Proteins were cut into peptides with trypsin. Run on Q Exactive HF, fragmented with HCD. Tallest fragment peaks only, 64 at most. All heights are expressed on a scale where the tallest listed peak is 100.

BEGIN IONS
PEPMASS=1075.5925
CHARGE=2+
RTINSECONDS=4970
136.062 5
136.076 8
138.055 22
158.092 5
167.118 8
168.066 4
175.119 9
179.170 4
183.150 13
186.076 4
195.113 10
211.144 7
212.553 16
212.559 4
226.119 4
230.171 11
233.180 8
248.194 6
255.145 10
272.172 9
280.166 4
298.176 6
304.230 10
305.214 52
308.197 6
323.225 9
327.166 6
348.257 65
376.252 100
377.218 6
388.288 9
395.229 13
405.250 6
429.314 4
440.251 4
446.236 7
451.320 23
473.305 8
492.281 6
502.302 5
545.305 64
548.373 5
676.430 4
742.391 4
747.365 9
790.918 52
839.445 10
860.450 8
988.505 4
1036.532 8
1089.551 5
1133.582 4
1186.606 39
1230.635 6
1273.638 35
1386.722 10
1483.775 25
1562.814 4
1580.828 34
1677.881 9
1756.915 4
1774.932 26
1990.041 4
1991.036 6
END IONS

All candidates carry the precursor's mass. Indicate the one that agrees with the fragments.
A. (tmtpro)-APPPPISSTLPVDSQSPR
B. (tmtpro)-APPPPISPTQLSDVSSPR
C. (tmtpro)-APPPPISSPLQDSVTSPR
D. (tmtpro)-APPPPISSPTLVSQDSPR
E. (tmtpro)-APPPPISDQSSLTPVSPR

B: (tmtpro)-APPPPISPTQLSDVSSPR.

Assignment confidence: 99%
Marked peaks: 376.252: b1; 348.257: a1; 545.305: y5; 790.918: y15++; 305.214: tag ion; 1186.606: y11; 1273.638: y12; 1580.828: y15; 1774.932: y17; 1483.775: y14; 395.229: internal-PPIS; 183.150: internal-PI-CO; 1386.722: y13; 255.145: y2-NH3; 195.113: internal-PP; 839.445: y16++; 1677.881: y16; 747.365: y7; 175.119: y1; 272.172: y2; 167.118: internal-PP-CO; 860.450: y8; 473.305: b2; 211.144: internal-PI; 446.236: y4; 308.197: internal-PPI; 405.250: internal-PPPI; 298.176: internal-PIS; 327.166: internal-PTQ; 492.281: internal-PPPIS; 1089.551: y10; 502.302: internal-PPPPI; 158.092: y1-NH3; 742.391: y14++; 988.505: y9; 280.166: internal-PIS-H2O; 1562.814: y15-H2O; 1756.915: y17-H2O; 440.251: internal-PTQL